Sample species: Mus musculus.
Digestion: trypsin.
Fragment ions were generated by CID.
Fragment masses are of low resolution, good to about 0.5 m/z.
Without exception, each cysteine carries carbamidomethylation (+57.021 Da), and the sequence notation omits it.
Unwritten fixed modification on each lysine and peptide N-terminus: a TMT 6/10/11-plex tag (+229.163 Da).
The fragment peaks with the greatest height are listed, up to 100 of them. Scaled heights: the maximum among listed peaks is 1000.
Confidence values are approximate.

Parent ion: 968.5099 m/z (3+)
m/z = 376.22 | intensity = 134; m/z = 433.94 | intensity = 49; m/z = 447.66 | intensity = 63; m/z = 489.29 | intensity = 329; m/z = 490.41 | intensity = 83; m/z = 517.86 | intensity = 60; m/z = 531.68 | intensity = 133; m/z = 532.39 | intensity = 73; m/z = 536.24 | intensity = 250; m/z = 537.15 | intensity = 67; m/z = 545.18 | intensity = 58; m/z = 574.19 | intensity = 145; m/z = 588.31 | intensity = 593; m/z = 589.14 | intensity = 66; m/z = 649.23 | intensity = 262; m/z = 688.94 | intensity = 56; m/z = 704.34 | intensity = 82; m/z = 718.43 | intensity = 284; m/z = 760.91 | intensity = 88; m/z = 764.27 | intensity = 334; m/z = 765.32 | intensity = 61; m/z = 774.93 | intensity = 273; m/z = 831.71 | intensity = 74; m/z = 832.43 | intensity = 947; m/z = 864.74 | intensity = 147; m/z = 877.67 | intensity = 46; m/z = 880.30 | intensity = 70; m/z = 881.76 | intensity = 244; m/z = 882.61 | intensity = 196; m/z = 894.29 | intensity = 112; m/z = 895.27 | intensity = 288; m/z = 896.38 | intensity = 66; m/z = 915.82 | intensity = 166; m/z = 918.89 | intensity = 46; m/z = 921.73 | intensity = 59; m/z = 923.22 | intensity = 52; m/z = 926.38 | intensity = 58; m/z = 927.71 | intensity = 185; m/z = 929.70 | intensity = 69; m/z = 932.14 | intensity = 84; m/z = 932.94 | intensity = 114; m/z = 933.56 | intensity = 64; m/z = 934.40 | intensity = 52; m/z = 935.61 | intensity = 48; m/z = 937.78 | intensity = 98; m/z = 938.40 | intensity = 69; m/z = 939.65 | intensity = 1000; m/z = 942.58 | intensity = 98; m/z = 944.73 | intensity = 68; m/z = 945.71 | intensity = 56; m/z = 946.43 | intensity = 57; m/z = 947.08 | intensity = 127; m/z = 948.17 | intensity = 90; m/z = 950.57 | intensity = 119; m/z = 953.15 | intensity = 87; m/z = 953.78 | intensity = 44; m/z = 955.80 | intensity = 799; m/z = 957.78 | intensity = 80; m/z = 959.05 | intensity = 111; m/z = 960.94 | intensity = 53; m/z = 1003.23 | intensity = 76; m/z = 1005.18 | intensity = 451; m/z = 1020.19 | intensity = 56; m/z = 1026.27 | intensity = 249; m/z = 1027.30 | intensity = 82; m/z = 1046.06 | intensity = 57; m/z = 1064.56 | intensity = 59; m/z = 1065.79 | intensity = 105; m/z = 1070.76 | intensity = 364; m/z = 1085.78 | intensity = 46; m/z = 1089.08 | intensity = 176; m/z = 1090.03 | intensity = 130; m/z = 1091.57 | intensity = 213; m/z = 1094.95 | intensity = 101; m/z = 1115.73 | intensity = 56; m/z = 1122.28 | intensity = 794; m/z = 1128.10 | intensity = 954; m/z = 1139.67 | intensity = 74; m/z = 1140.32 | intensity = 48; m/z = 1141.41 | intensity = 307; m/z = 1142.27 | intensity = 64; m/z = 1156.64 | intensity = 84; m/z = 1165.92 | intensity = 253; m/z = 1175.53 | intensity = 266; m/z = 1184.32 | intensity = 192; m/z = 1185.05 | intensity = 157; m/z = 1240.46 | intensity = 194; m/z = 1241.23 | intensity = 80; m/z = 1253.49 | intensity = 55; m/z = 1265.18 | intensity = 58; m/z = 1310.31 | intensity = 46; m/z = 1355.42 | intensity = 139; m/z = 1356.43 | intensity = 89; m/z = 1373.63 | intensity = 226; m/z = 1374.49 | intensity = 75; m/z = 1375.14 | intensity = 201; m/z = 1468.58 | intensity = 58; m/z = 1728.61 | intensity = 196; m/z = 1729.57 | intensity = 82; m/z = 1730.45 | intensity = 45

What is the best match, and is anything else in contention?
CFKPALPYLDVDMMDICK - near certain, 99%

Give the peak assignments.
{"376.22": "y1", "536.24": "y2", "649.23": "y3", "764.27": "y4", "895.27": "y5", "1026.27": "y6", "1141.41": "y7", "1240.46": "y8", "1355.42": "y9", "1468.58": "y10", "1728.61": "y12", "864.74": "y12(2+)", "537.15": "b2", "894.29": "b3", "447.66": "b3(2+)", "531.68": "b5(2+)", "1175.53": "b6", "588.31": "b6(2+)", "718.43": "b8(2+)", "774.93": "b9(2+)", "832.43": "b10(2+)", "881.76": "b11(2+)", "939.65": "b12(2+)", "1070.76": "b14(2+)", "1128.10": "b15(2+)", "1185.05": "b16(2+)", "1005.18": "b13(2+) or y15(2+)", "765.32": "y4 iso1", "896.38": "y5 iso1", "1027.30": "y6 iso1", "1142.27": "y7 iso1", "1356.43": "y9 iso1", "1729.57": "y12 iso1"}